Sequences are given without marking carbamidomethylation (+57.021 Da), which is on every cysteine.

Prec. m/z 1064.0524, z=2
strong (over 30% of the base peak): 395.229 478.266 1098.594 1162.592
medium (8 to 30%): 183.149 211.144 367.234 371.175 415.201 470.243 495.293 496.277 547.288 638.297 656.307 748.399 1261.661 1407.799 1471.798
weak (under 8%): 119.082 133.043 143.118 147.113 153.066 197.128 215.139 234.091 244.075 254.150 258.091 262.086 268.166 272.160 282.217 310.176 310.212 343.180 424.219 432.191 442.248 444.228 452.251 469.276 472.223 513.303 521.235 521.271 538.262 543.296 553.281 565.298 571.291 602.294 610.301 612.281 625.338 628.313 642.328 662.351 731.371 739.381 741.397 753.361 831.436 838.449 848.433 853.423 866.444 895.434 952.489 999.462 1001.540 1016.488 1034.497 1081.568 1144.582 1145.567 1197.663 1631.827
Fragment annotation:
- 147.11: y1
- 310.18: y2
- 424.22: y3
- 538.26: y4
- 748.40: y6
- 895.43: y7
- 1162.59: y10
- 1261.66: y11
- 1471.80: y13
- 1631.83: y14
- 395.23: b4
- 496.28: b5
- 656.31: b6
- 753.36: b7
- 866.44: b8
- 521.24: y4-17
- 731.37: y6-17
- 831.44: y7-64
- 1001.54: y9-64
- 1098.59: y10-64
- 1145.57: y10-17
- 1197.66: y11-64
- 1407.80: y13-64
- 478.27: b5-18
- 638.30: b6-18
- 848.43: b8-18
- 197.13: a2
- 254.15: a3
- 367.23: a4
- 628.31: a6
- 838.45: a8
- 183.15: internal PI-28
- 211.14: internal PI
- 215.14: internal IT
- 234.09: internal TC-28
- 244.08: internal TC-18
- 258.09: internal CP
- 262.09: internal TC
- 268.17: internal PGI
- 272.16: internal GIT
- 310.21: internal PIV
- 371.18: internal CPI
- 415.20: internal PGIM(+15.99)
- 432.19: internal GITC
- 470.24: internal CPIV
- 472.22: internal ITCP
- 602.29: internal PINNY
- 625.34: internal PGIM(+15.99)PI
- 133.04: imm. C(cam)
Rank 1: (-17.03)-QIGITCPIVPGIM(+15.99)PINNYK
Est. probability: 0.70
Not ruled out: (-17.03)-QLGITCPIVPGIM(+15.99)PINNYK (prob. 0.30)
These differ only by I and L, which have the same mass.
Neutral mass: 2126.090 Da

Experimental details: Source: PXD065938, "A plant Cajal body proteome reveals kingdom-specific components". The sample analysed here came from Nicotiana benthamiana. Recorded for this sample: material: leaf; extract: streptavidin-enriched biotinylated proteins; treatment: biotin labelling; method: Q Exactive HF, top7; pooled peak list. Digestion of the proteins employed trypsin. Multiply charged fragments may be listed at their singly charged m/z, since the data were charge-deconvoluted.